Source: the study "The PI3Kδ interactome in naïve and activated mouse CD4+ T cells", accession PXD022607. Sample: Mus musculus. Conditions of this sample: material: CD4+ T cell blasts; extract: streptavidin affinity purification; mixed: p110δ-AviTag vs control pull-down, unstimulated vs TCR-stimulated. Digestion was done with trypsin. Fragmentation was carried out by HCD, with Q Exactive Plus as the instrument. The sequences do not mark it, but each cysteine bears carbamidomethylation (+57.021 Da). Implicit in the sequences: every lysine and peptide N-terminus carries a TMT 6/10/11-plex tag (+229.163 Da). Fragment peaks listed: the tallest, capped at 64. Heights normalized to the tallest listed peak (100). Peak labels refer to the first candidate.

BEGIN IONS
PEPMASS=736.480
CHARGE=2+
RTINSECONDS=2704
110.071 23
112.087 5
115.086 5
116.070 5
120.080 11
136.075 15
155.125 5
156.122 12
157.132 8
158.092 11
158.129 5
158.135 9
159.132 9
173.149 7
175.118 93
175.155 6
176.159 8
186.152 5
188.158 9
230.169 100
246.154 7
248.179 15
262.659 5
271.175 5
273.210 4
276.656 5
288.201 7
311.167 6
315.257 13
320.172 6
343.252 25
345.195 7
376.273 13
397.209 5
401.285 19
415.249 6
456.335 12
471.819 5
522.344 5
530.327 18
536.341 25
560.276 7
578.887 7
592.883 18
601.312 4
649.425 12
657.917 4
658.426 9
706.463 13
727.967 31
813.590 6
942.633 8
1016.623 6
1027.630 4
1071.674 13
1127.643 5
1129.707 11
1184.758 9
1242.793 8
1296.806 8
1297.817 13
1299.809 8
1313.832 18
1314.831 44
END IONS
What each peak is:
- imm R-NH3, 112.087
- y1-NH3+, 158.092
- y1+, 175.118
- tag ion, 230.169
- y2-NH3+, 271.175
- y2+, 288.201
- a1+, 315.257
- b1+, 343.252
- y3+, 401.285
- b2+, 456.335
- b4++, 471.819
- y4+, 530.327
- b5++, 536.341
- b6++, 592.883
- b7++, 649.425
- precursor-NH3++, 727.967
- b3+, 813.590
- b4+, 942.633
- y6+, 1016.623
- b5+, 1071.674
- y7+, 1129.707
- b6+, 1184.758
Peptide matches: {"LIKEELIR": "confident, 99%"}
Mods: only the fixed ones; Calculated monoisotopic mass: 1470.9539 Da; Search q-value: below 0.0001; Observed mass: 1470.945 Da